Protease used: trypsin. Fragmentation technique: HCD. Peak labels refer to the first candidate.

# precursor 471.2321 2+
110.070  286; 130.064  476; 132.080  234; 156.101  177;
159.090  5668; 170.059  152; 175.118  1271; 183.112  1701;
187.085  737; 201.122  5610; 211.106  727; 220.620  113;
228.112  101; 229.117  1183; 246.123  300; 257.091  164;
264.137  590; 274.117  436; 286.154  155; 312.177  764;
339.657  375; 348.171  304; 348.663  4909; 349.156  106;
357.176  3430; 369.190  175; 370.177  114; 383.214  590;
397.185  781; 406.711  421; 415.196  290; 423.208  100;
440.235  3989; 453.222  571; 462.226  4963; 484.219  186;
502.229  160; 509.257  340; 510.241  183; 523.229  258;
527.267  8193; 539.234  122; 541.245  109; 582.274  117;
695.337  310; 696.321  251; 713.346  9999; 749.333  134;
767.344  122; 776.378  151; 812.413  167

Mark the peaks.
y6 713.346 | y5 527.267 | imm. W 159.090 | a2 201.122 | precursor-H2O(2+) 462.226 | y6-NH3(2+) 348.663 | y4 440.235 | y6(2+) 357.176 | y1 175.118 | b2 229.117 | b3-H2O 397.185 | y2 312.177 | b2-H2O 211.106 | y5(2+) 264.137 | y3 383.214 | internal-WS 274.117 | y7(2+) 406.711 | y5-H2O 509.257 | y6-H2O 695.337 | y6-H2O(2+) 348.171 | internal-WS-CO 246.123 | b3 415.196 | imm. H 110.070 | y6-NH3 696.321 | b4-H2O 484.219 | y5-NH3 510.241 | y7 812.413 | b4 502.229 | internal-VW 286.154 | b7-H2O 749.333 | b7 767.344 | y4(2+) 220.620 | y4-NH3 423.208

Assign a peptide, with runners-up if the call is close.
EVWSGAHR
Confidence: 0.99
Runners-up: n/a

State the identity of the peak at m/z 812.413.
At m/z 812.413: y7, corresponding to the last 7 residues (VWSGAHR), charge 1+.

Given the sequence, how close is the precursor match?
Calculation gives m/z 471.2330, hence an error of -2.0 ppm.